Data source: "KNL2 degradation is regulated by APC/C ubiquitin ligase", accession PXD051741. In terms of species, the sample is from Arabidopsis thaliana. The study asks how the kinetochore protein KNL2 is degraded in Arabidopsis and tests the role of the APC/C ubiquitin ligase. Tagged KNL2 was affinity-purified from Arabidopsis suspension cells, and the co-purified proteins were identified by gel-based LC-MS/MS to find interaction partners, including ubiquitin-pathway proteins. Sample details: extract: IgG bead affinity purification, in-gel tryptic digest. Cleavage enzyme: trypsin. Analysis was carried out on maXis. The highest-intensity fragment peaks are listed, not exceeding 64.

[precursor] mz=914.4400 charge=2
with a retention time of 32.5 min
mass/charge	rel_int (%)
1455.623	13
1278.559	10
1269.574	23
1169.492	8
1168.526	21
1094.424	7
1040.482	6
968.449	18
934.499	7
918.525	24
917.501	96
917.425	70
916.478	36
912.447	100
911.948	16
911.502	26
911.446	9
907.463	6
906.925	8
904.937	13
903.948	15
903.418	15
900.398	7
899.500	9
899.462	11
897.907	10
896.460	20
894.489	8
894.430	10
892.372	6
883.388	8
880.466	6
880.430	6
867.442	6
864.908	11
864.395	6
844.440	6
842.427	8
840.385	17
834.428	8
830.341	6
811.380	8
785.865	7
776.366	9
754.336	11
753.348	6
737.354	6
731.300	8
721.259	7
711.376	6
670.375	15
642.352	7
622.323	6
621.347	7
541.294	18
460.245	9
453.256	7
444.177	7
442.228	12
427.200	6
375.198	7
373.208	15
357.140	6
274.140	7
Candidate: SSVVSVTEAQSSQYAER
Confidence: confident
Lower-ranked matches: -
Share of listed intensity explained: 19%
Observed mass: 1826.865 Da
Order not fixed by the main ion series: S1-V3, E8-A9, S12-Y14, A15-R17
Peak annotations:
  1269.57 y(11)+
  1168.53 y(10)+
  968.45 y(8)+
  541.29 b(6)-H2O+
  840.39 y(7)+
  373.21 b(4)+
  442.23 b(5)-H2O+
  460.25 b(5)+
  842.43 b(9)-H2O+
  642.35 b(7)-H2O+
  375.20 y(3)+
  274.14 b(3)+
  753.35 y(6)+